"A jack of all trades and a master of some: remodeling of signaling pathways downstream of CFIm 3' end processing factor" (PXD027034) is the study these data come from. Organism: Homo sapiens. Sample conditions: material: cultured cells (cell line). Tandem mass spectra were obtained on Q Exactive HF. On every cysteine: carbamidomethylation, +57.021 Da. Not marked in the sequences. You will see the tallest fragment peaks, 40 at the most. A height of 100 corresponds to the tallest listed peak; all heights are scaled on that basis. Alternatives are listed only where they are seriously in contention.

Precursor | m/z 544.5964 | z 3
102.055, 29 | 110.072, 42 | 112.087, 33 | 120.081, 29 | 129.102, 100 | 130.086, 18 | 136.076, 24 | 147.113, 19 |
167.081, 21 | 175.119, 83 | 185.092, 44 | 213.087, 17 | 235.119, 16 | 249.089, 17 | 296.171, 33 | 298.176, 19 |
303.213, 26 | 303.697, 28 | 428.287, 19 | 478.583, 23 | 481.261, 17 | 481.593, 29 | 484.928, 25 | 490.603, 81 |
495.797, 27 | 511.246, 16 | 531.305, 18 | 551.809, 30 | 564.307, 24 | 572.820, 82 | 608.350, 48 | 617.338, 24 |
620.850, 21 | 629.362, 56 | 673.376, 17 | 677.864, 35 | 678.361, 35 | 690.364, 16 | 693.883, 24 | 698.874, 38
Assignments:
m/z 175.119: y1
m/z 296.171: y4 2+
m/z 678.361: y10 2+
m/z 572.820: y9-H3PO4 2+
m/z 629.362: y10-H3PO4 2+
m/z 693.883: y11-H3PO4 2+
m/z 213.087: b2-CH4SO
m/z 249.089: a2
m/z 102.055: Imm-E
m/z 112.087: Imm-R-NH3
m/z 136.076: Imm-Y
Rank 1: M[+15.9949]EITIRNS[+79.9663]PYRR (55%) or M[+15.9949]EIT[+79.9663]IRNSPYRR (35%)
Precursor neutral mass: 1630.767 Da